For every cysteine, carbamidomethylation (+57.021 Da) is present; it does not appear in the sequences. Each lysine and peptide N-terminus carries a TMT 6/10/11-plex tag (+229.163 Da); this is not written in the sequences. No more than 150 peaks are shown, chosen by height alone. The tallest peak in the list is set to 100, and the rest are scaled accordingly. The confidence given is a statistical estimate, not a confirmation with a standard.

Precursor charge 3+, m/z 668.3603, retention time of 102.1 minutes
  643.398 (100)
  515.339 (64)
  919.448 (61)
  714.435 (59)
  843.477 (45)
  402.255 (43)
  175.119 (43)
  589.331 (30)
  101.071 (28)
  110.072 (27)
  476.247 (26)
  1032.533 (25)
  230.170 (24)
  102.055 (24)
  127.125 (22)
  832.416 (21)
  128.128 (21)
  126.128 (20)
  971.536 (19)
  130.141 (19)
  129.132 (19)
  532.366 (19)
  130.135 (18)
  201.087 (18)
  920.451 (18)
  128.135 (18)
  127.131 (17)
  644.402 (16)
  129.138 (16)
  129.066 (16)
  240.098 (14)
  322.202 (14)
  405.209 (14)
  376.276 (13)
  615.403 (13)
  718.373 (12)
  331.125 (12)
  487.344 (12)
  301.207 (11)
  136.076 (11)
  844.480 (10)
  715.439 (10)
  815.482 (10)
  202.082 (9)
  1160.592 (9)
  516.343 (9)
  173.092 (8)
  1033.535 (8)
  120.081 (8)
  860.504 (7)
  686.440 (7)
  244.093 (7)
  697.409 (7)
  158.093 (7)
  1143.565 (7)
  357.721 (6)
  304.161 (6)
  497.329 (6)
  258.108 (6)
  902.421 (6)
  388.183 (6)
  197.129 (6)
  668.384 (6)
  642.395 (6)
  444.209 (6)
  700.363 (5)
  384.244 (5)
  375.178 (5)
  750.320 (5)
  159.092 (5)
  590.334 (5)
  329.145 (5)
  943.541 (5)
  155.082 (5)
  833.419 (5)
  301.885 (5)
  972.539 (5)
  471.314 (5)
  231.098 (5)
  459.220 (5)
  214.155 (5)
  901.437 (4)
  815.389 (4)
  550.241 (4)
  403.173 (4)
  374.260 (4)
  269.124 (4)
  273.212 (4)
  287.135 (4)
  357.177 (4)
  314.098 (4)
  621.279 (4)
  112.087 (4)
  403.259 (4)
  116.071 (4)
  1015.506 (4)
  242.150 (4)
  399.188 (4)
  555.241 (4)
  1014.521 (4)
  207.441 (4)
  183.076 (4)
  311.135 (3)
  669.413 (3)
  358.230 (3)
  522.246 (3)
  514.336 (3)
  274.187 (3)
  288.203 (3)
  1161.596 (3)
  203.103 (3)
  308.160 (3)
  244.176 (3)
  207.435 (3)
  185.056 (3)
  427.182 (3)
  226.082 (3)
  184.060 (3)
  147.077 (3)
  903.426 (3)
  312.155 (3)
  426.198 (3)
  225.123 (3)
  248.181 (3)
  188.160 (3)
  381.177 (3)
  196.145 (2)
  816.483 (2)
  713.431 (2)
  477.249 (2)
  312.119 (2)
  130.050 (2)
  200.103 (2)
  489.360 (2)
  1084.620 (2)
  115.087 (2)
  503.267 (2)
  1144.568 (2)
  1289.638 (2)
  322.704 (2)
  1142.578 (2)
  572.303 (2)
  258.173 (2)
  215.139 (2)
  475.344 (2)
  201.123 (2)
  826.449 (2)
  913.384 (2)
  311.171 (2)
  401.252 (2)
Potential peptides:
1. ATLQAEQLSNELATER (very high)
Modifications: only the fixed ones; Calculated monoisotopic mass: 2002.0534 Da; Matched intensity: 81%; Bond coverage: 15 of 15; Organism: Mus musculus; Neutral mass: 2002.059 Da; Order taken from the database: none
Interpreted peaks: b_4 at 643.398, b_3 at 515.339, y_8 at 919.448, b_5 at 714.435, b_6 at 843.477, b_2 at 402.255, y_1 at 175.119, y_5 at 589.331, immonium Q at 101.071, y_4 at 476.247, y_9 at 1032.533, tag ion at 230.170, immonium E at 102.055, reporter ion at 127.125, y_7 at 832.416, reporter ion at 128.128, reporter ion at 126.128, b_7 at 971.536, reporter ion at 130.141, reporter ion at 129.132, reporter ion at 130.135, internal AE at 201.087, y_8 13C at 920.451, reporter ion at 128.135, reporter ion at 127.131, b_4 13C at 644.402, reporter ion at 129.138, internal EQ-H2O at 240.098, y_3 at 405.209, a_4 at 615.403, y_6 at 718.373, internal SNE at 331.125, a_3 at 487.344, b_1 at 301.207, b_6 13C at 844.480, b_5 13C at 715.439, a_6 at 815.482, internal SN at 202.082, y_10 at 1160.592, b_3 13C at 516.343, internal AT at 173.092, y_9 13C at 1033.535, a_5 at 686.440, internal NE at 244.093, b_5-NH3 at 697.409, y_1-NH3 at 158.093, y_10-NH3 at 1143.565, y_2 at 304.161, b_3-H2O at 497.329, internal EQ at 258.108, y_8-NH3 at 902.421, y_3-NH3 at 388.183, internal TL-H2O at 197.129, internal LSNE at 444.209, y_6-H2O at 700.363, b_2-H2O at 384.244, y_5 13C at 590.334, internal QAE at 329.145, a_7 at 943.541, internal AT-H2O at 155.082, y_7 13C at 833.419, b_7 13C at 972.539, internal TE at 231.098, y_4-NH3 at 459.220, internal LQ-CO at 214.155, y_8-H2O at 901.437, y_7-NH3 at 815.389, a_2 at 374.260, a_1 at 273.212, y_2-NH3 at 287.135, internal NEL at 357.177, immonium R-NH3 at 112.087, b_2 13C at 403.259, y_9-NH3 at 1015.506, internal LQ at 242.150, y_9-H2O at 1014.521, internal AE-H2O at 183.076, internal QAE-H2O at 311.135, y_10 13C at 1161.596, internal TE-CO at 203.103, internal NE-H2O at 226.082, y_8-NH3 13C at 903.426, a_6 13C at 816.483, y_4 13C at 477.249, internal QA at 200.103, b_8 at 1084.620, y_10-NH3 13C at 1144.568, y_11 at 1289.638, y_10-H2O at 1142.578, y_5-NH3 at 572.303, internal TL at 215.139, internal LS at 201.123, b_6-NH3 at 826.449

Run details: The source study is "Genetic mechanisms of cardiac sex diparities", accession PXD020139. Sampled organism(s): Mus musculus. The sample: material: heart; mixed conditions: sexes and strains or genotypes in one TMT set; fraction: 3. Digestion: trypsin. Mass spectrometer Q Exactive HF, fragmentation HCD.